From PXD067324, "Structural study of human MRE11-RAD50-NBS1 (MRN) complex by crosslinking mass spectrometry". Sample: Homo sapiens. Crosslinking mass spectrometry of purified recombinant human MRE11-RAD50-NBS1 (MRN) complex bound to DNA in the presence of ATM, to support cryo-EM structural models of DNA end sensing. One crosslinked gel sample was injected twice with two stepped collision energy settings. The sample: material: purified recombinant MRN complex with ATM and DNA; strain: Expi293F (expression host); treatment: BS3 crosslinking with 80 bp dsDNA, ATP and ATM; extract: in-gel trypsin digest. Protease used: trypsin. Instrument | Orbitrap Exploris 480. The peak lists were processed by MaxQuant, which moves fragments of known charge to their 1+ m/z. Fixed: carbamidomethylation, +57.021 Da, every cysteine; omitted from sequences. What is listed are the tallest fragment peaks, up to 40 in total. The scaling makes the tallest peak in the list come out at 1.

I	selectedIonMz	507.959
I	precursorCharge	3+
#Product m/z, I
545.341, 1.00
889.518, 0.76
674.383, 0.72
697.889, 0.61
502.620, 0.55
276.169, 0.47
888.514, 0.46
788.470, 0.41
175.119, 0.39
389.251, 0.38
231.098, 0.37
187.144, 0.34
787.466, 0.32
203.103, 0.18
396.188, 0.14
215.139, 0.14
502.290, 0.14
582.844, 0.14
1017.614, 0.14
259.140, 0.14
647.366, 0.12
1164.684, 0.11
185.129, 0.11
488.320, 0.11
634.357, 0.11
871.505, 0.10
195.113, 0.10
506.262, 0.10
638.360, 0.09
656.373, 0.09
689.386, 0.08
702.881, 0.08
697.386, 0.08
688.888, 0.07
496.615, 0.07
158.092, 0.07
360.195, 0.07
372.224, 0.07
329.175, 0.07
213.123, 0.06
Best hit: KTEFKTLEGVITR 99%
PTMs: none
Elemental formula: C68H116N18O21
Intensity explained: 58%
Cleavages seen: 10 of 12
From protein: DNA repair protein RAD50 (RAD50, Q92878)
Neutral mass: 1520.855 Da
Marked peaks:
y1-NH3 158.092
y1 175.119
internal-TL-CO 187.144
internal-TE-CO 203.103
b2-NH3 213.123
internal-TL 215.139
internal-TE 231.098
y2-NH3 259.140
y2 276.169
y3-NH3 372.224
y3 389.251
y4 488.320
b4 506.262
y5 545.341
b5 634.357
y6-H2O 656.373
y6 674.383
y12²⁺ 697.386
y7 787.466
y8 888.514